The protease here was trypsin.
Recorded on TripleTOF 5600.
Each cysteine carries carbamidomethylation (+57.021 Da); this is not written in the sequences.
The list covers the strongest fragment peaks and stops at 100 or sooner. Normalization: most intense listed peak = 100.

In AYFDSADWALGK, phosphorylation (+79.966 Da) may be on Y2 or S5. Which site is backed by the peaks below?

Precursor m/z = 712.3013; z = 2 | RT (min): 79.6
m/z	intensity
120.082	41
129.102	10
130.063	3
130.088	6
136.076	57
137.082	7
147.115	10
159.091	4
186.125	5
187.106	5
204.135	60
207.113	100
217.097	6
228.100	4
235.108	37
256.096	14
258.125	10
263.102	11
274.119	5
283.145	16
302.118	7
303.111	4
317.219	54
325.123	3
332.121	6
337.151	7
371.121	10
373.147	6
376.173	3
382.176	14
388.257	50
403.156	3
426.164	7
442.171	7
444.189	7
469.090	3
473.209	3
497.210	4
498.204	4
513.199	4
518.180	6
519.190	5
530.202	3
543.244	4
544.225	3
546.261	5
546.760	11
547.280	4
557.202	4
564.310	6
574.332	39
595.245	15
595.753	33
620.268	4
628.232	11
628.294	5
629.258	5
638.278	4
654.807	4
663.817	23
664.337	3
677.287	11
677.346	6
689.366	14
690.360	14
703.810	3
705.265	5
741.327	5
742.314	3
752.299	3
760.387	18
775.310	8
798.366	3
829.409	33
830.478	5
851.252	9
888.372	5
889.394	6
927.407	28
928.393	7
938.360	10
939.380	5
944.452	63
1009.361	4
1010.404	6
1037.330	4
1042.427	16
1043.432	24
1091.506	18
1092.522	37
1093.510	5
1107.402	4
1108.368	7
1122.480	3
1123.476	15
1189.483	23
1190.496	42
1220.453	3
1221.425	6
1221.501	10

Site assignment: S5 (AYFDS(ph)ADWALGK). b2 at 235.108, y8 at 927.407 and y10 at 1189.483: consistent with S5, not with Y2.

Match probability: 99%
Marked peaks:
- y1, 147.115
- y2, 204.135
- y3, 317.219
- y4, 388.257
- y5, 574.332
- y6, 689.366
- y7, 760.387
- y8, 927.407
- y9, 1042.427
- y10, 1189.483
- y10²⁺, 595.245
- b2, 235.108
- b3, 382.176
- b4, 497.210
- b9, 1107.402
- b10, 1220.453
- y1-H2O, 129.102
- y1-NH3, 130.088
- y2-H2O, 186.125
- y2-NH3, 187.106
- y8-H3PO4, 829.409
- y9-H3PO4, 944.452
- y9-NH3²⁺, 513.199
- y10-H3PO4, 1091.506
- y10-H3PO4²⁺, 546.261
- b2-H2O, 217.097
- b7-H3PO4, 752.299
- b8-H3PO4, 938.360
- b10-H3PO4, 1122.480
- a2, 207.113
- int WA, 258.125
- int FD, 263.102
- int YFD, 426.164
- int ADWA, 444.189
- immonium F, 120.082
- immonium Y, 136.076
- immonium W, 159.091